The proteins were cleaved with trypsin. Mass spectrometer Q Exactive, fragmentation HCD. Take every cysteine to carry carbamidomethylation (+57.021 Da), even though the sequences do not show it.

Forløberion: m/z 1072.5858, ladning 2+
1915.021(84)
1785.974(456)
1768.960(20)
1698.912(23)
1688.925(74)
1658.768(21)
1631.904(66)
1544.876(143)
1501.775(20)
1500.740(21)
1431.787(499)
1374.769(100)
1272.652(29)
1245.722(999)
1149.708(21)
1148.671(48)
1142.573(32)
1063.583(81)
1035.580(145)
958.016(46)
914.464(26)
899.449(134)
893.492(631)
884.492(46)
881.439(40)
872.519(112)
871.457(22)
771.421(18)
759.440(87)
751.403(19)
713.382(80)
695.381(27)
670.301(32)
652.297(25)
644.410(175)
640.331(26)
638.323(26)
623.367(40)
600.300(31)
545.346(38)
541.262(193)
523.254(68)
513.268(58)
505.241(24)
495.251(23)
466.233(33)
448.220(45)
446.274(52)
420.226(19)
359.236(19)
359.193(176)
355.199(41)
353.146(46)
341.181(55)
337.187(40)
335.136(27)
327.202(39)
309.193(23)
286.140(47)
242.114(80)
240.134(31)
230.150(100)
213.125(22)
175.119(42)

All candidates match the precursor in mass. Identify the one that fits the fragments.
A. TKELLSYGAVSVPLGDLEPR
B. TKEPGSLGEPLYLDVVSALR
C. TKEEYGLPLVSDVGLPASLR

Answer: B
Matched ions (b and y): 7 for A, 28 for B and 9 for C.

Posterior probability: 99%
What each peak is: y1 = 175.119 | b2-NH3 = 213.125 | b2 = 230.150 | internal PGS = 242.114 | internal KEP-H2O = 337.187 | b3-H2O = 341.181 | internal KEP = 355.199 | b3 = 359.193 | y3 = 359.236 | y4 = 446.274 | b5-H2O = 495.251 | b5 = 513.268 | internal PGSLGE = 541.262 | y5 = 545.346 | b6 = 600.300 | y11++ = 623.367 | y6 = 644.410 | b7-H2O = 695.381 | b7 = 713.382 | y7 = 759.440 | a9 = 871.457 | y8 = 872.519 | b9-H2O = 881.439 | y17-H2O++ = 884.492 | y17++ = 893.492 | b9 = 899.449 | y18++ = 958.016 | y9 = 1035.580 | p-H2O++ = 1063.583 | y10 = 1148.671 | y11 = 1245.722 | b12 = 1272.652 | y12 = 1374.769 | y13 = 1431.787 | y14 = 1544.876 | y15 = 1631.904 | y16 = 1688.925 | b16 = 1698.912 | y17-NH3 = 1768.960 | y17 = 1785.974 | y18 = 1915.021